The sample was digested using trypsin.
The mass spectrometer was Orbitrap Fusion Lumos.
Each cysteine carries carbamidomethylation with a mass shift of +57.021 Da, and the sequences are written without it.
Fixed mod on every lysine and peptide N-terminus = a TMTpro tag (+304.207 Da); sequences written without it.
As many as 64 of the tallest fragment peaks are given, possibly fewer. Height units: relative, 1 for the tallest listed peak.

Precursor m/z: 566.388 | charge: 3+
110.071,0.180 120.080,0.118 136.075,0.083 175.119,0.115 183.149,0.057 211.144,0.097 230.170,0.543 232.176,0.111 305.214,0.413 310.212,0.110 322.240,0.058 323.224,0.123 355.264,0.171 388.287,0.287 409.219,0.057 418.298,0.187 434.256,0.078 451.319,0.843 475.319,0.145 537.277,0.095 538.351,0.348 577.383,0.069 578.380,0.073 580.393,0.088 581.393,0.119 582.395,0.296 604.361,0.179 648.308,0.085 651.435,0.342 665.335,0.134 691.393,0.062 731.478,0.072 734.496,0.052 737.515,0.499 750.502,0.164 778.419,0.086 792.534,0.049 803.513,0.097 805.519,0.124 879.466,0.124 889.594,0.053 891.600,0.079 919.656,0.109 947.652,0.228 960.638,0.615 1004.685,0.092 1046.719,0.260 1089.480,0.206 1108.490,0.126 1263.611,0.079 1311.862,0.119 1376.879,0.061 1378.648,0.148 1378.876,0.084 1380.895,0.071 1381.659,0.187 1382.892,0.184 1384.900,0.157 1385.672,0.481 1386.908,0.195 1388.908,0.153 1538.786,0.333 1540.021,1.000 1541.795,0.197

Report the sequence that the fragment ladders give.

From precursor m/z 566.388 and charge 3+, the neutral mass comes to 1696.142 Da.

y series (read from the C-terminus; start 19.018, water plus a proton):
y1 451.319: +432.301 = K(+304.21)
y2 538.351: +87.032 = S
y3 651.435: +113.084 = L/I
y4 750.502: +99.067 = V
y6 960.638: +210.136 = a gap (could be L/I + P, in either order)
Subtract the last y ion from the whole peptide (MH+): 736.51 = K(+304.21) with the terminal +304.21

b series from the N-terminal end, starting value H+ (1.007):
b1 737.515: +736.508 = K(+304.21) with the terminal +304.21
b3 947.652: +210.137 = a gap (could be L/I + P, in either order)
b4 1046.719: +99.067 = V
Whole peptide (MH+, less water) minus the last b ion: 632.42 = a gap of unknown composition

Sequence with mass gaps: K<gap 210.137>VLSK. Leu and Ile weigh the same, so both are written L.

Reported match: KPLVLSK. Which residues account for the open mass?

210.137 Da is PL, whose residues add up to 210.137.
Calculated mass 1696.143 Da; observed 1696.142 Da.

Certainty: 0.99
Identified fragments: 305.214: cleaved tag, 310.212: int(PLV), 451.319: y1, 538.351: y2, 651.435: y3, 737.515: b1, 750.502: y4, 919.656: a3, 947.652: b3, 960.638: y6, 1046.719: b4